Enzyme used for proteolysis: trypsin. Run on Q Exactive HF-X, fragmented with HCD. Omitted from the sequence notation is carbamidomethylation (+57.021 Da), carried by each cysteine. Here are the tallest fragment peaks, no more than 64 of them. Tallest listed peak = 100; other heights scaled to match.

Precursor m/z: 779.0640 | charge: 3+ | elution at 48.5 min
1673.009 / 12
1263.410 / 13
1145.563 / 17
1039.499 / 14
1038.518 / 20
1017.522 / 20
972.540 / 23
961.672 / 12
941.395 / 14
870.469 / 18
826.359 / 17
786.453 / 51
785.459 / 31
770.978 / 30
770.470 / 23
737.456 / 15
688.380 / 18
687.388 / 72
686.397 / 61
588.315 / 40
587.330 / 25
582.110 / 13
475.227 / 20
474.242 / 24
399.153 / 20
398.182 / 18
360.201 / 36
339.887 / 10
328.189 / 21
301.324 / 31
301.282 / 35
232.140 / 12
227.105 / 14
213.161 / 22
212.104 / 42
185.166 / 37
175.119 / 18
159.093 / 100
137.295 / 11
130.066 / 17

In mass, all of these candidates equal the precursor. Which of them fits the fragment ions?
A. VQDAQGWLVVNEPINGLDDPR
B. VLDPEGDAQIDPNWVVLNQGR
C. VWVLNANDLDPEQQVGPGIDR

Best fit: B
Ion types: b and y; matched: 1 for A, 10 for B and 1 for C.

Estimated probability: 99%
Assigned peaks:
m/z 175.12: y1
m/z 232.14: y2
m/z 360.20: y3
m/z 474.24: y4
m/z 587.33: y5
m/z 686.40: y6
m/z 785.46: y7
m/z 213.16: b2
m/z 328.19: b3
m/z 1038.52: b10
m/z 185.17: a2
m/z 398.18: internal PNW
m/z 399.15: internal DPEG
m/z 159.09: immonium W